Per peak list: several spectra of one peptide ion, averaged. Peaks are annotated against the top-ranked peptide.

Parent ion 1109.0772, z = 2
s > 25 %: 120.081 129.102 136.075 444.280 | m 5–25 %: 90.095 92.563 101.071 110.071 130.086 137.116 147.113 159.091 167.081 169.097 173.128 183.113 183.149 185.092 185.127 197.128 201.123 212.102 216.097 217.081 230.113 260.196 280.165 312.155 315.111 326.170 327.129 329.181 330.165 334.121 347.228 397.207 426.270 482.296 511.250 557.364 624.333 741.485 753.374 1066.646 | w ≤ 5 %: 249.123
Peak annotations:
ion	m/z
y1	147.11
y2	260.20
y3	347.23
y4	444.28
y5	557.36
y7	741.49
y10	1066.65
b3	330.17
y1-H2O	129.10
y1-NH3	130.09
y4-H2O	426.27
b3-H2O	312.16
a2	201.12
internal PLD	326.17
internal PLDA	397.21
immonium Q	101.07
immonium F	120.08
Rank 1: IN(deam)TQCTFVENPLDALIPSLK
P(correct): 75%
Other possibilities: INTQCTFVEN(deam)PLDALIPSLK - 10%
These differ only in where the modification sits.
Source protein: Histidine-binding periplasmic protein (hisJ, P0AEU0)
Protein positions: 63-82

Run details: This sample is of Escherichia coli origin. Peptide fragmentation: HCD.